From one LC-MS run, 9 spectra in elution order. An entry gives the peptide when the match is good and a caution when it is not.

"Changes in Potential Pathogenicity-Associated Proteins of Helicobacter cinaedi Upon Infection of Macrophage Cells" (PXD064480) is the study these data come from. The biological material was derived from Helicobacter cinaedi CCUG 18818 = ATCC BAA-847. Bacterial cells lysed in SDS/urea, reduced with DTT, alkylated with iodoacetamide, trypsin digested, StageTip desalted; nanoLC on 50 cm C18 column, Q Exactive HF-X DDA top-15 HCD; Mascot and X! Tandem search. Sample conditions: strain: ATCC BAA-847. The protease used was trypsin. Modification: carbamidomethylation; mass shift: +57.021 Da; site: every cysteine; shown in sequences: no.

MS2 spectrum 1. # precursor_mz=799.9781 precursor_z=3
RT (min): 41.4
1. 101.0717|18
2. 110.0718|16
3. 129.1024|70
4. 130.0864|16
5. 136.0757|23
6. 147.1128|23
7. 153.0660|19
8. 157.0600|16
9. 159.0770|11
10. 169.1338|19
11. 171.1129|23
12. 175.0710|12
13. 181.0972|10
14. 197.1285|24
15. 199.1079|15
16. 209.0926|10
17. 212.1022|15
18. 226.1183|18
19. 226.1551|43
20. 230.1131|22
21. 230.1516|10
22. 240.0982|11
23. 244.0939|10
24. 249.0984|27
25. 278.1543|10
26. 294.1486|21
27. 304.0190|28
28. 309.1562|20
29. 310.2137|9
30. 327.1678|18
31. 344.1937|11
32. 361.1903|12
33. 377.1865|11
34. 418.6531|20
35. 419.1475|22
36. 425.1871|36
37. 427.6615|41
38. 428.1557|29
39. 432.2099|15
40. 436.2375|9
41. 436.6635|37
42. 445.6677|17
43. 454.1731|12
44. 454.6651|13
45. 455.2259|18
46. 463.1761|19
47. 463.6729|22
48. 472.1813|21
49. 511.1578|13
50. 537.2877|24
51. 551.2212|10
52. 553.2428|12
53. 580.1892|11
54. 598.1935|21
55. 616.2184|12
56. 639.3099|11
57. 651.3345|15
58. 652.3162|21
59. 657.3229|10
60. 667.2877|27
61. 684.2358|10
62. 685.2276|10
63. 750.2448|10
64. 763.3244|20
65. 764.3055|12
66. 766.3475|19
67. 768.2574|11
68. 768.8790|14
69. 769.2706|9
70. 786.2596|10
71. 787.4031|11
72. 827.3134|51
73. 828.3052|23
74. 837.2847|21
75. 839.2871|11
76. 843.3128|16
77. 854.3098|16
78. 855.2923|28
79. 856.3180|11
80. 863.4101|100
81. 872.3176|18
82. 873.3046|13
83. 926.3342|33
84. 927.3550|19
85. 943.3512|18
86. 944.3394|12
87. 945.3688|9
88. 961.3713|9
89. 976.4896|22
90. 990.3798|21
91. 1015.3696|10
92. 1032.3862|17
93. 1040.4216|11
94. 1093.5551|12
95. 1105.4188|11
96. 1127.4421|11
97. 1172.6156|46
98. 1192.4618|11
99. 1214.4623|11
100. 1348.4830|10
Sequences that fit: none found

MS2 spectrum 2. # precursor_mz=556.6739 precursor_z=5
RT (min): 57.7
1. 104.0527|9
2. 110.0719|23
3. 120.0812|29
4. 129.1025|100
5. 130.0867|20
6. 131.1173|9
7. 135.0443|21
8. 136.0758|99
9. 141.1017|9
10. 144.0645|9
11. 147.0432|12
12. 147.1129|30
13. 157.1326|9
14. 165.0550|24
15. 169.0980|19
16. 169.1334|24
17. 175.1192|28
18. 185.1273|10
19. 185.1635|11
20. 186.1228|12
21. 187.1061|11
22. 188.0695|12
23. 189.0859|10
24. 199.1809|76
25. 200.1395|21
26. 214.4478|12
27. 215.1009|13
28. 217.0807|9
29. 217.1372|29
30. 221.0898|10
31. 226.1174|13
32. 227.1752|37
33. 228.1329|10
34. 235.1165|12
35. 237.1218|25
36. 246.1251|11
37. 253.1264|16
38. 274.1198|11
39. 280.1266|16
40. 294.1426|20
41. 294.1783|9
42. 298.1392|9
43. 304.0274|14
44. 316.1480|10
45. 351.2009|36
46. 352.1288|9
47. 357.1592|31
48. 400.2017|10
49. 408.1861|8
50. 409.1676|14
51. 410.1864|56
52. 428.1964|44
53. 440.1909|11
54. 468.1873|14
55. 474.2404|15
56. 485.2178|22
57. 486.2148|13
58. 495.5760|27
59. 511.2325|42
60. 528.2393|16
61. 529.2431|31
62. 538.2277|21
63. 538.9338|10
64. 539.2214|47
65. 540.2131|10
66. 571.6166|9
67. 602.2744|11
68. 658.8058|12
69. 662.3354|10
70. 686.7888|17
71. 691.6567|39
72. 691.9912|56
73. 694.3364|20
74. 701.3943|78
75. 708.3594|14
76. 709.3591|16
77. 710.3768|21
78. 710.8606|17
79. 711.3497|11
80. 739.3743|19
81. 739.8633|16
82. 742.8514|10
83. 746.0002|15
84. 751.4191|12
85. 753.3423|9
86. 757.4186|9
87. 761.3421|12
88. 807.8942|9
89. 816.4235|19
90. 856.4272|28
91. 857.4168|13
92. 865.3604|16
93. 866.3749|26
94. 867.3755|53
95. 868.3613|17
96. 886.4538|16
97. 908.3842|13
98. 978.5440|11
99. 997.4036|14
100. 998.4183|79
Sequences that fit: no peptide assigned

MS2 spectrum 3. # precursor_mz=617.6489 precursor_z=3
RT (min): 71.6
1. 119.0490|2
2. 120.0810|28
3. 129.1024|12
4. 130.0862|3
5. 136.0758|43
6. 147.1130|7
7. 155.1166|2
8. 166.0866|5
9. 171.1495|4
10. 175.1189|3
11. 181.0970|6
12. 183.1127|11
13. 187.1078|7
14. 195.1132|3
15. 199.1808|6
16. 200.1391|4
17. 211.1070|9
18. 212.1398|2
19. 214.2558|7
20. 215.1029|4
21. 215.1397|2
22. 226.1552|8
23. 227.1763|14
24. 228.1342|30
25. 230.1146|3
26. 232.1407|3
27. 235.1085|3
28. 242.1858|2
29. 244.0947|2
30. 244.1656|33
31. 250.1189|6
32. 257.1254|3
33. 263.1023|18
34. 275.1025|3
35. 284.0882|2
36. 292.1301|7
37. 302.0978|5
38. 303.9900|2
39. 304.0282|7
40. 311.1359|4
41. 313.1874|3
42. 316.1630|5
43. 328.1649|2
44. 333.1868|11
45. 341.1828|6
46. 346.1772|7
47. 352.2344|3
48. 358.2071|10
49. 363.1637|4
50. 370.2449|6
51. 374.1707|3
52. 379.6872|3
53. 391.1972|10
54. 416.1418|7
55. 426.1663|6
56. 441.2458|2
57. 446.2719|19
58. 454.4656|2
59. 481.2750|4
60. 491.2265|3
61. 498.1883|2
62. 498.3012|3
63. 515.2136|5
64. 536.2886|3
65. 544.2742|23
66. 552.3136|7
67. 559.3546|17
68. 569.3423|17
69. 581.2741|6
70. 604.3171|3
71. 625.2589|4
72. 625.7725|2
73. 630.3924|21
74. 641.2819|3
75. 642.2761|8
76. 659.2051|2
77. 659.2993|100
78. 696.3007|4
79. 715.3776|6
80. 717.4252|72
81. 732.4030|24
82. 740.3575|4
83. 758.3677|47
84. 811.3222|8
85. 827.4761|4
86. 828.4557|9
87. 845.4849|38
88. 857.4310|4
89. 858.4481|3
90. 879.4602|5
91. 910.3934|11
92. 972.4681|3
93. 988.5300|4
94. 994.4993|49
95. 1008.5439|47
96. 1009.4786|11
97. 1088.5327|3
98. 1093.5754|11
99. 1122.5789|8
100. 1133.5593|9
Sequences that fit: none found

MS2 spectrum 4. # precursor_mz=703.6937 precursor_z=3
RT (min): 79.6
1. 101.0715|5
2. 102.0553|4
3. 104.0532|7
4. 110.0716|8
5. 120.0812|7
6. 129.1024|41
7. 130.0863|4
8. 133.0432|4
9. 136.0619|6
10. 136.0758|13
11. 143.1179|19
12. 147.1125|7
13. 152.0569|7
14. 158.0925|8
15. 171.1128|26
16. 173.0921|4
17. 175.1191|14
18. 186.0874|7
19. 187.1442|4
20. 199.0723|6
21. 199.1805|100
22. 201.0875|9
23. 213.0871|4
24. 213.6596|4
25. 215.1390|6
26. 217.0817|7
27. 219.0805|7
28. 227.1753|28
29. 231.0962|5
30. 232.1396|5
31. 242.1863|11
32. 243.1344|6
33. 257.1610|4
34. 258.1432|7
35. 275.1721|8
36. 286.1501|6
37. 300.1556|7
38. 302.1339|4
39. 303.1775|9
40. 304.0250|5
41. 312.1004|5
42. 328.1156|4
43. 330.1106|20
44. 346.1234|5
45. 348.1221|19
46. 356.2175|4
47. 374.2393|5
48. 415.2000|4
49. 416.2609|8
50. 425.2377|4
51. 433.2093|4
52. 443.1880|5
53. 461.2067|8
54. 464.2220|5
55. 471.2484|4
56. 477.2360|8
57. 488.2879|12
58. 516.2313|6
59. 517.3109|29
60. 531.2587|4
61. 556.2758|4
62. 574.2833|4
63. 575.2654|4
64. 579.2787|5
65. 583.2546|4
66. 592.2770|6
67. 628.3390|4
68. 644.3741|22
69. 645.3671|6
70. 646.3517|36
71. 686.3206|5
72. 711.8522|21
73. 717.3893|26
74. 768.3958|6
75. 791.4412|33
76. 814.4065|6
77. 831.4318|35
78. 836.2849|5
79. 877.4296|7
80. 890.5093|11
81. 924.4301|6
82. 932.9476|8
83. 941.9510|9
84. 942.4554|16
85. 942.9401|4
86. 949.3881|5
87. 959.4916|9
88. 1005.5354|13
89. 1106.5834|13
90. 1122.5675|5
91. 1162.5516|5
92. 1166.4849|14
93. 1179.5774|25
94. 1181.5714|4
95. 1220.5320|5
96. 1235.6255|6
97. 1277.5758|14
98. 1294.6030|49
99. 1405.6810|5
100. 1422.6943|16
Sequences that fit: no confident match
A peptide near this m/z would explain some peaks: VAETDVFGVNVQK/2 at m/z 703.37, with y1 147.11, b2 171.11, y2 275.17, b3 300.16, y3 374.24, b5 516.23, y6 644.37, y7 791.44, y8 890.51, y9 1005.54, y10 1106.58, y11 1235.63

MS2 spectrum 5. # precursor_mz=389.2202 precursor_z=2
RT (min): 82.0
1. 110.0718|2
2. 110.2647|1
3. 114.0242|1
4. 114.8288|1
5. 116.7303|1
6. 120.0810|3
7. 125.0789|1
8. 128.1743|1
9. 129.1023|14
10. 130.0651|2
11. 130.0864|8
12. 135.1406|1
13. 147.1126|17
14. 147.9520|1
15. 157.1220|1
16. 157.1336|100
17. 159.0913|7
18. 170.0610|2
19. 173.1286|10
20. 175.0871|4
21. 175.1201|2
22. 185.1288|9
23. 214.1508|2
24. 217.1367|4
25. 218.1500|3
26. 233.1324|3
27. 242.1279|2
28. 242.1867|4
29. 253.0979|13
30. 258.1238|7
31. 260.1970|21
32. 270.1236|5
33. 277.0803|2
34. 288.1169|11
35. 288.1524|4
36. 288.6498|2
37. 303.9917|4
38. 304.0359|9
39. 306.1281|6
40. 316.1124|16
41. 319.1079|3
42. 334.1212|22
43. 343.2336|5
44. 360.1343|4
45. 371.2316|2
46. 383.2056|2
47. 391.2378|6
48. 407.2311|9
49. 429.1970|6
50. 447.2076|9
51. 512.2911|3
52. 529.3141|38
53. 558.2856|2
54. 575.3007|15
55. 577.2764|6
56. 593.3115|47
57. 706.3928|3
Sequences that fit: not identified

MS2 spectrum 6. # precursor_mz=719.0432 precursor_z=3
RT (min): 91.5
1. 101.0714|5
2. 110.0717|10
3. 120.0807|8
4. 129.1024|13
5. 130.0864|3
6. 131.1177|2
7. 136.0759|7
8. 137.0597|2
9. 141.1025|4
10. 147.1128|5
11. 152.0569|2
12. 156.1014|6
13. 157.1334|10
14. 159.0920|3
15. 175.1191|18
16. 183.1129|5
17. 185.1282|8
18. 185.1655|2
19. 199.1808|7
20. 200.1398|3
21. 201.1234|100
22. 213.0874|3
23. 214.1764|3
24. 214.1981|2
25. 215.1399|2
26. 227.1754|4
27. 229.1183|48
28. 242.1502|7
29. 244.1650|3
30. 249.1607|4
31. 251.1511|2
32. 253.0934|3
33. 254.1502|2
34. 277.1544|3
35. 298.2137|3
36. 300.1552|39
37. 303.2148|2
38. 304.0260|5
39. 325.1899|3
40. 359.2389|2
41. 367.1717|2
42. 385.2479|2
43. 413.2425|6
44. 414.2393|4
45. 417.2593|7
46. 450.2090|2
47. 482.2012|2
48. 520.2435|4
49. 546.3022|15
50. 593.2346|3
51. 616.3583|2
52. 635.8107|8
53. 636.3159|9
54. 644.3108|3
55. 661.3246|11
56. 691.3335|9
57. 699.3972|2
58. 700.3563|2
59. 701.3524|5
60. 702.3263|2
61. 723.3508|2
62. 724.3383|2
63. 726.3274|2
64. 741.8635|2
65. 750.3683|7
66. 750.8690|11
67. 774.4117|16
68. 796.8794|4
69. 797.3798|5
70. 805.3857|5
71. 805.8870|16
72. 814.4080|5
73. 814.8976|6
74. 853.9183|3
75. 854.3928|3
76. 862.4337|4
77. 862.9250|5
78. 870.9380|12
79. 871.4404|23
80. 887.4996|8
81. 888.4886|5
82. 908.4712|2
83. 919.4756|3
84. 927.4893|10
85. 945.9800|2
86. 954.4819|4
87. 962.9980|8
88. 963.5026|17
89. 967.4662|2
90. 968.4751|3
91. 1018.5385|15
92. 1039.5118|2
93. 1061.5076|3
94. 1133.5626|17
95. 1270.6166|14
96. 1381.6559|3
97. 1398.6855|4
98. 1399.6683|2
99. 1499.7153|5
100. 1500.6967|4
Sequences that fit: unidentified

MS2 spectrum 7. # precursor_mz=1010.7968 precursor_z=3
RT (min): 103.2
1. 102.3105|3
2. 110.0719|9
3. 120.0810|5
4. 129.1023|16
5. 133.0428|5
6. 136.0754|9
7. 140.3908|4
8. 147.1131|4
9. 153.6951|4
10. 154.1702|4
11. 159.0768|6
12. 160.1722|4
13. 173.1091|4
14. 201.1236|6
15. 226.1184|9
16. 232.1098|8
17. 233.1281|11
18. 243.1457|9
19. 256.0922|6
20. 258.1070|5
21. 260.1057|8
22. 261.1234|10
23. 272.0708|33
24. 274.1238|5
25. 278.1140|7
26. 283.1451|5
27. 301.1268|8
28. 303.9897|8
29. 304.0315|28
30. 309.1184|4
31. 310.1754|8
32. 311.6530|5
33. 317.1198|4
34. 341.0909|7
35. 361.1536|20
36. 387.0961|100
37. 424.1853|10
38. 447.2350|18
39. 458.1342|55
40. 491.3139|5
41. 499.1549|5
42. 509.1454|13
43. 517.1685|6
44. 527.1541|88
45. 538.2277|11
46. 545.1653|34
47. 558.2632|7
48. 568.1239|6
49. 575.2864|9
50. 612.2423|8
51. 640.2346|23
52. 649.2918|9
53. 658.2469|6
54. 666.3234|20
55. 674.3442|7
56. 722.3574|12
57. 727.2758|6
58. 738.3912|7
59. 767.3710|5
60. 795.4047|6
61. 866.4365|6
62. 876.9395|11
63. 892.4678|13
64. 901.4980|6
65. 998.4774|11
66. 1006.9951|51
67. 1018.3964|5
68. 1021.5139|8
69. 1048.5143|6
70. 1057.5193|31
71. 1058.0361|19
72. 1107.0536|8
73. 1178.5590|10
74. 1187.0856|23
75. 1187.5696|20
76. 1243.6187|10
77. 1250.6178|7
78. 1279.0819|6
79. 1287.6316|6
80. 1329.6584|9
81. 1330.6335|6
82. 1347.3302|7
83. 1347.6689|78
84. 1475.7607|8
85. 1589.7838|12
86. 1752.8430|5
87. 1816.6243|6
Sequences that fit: no reliable match

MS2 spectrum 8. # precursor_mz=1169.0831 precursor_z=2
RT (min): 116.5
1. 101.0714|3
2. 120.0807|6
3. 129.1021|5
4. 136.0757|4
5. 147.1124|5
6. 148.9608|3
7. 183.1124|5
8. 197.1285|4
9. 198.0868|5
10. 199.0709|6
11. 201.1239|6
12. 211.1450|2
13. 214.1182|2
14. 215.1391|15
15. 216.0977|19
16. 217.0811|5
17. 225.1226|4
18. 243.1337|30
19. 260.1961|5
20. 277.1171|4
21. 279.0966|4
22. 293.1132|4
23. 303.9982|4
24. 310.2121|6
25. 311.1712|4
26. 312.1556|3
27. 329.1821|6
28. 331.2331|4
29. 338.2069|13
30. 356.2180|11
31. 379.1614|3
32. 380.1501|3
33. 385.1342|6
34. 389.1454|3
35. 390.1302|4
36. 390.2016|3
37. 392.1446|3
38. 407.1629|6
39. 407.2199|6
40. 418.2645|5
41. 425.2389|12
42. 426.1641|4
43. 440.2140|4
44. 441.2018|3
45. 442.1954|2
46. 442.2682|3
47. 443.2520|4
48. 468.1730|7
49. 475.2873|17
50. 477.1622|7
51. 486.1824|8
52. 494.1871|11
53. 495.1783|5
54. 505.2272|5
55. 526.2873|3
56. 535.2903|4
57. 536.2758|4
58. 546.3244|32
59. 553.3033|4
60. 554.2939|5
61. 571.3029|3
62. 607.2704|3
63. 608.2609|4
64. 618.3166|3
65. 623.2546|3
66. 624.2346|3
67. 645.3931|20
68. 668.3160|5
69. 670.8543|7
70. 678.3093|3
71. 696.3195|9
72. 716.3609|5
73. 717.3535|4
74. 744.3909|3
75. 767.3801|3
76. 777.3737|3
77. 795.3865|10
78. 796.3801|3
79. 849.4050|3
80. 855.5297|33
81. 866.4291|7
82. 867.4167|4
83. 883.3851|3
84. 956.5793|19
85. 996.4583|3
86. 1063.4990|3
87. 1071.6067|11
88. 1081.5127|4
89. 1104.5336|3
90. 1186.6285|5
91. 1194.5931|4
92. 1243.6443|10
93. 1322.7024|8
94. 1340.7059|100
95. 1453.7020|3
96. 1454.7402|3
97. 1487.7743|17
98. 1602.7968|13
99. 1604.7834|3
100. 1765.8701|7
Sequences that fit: no peptide assigned

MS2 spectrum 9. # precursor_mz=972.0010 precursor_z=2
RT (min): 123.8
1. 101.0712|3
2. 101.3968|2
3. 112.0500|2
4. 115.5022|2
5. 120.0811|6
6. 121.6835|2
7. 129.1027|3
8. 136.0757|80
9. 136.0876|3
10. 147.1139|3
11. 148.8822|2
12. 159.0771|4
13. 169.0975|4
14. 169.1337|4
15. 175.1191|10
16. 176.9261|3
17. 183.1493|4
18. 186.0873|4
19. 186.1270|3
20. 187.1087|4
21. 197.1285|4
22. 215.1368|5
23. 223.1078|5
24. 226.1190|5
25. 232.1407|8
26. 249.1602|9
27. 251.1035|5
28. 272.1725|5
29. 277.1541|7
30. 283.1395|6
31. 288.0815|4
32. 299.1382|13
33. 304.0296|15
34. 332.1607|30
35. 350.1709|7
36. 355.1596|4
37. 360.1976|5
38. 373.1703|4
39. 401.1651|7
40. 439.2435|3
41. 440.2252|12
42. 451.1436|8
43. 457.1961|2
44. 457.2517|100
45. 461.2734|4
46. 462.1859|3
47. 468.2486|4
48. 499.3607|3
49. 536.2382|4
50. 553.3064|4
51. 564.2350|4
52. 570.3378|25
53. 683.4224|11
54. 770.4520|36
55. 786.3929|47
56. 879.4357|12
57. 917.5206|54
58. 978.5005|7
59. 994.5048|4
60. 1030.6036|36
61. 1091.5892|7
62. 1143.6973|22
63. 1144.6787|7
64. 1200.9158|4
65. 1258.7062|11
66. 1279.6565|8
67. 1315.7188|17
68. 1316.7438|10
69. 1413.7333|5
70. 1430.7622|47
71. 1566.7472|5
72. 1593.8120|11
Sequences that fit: unknown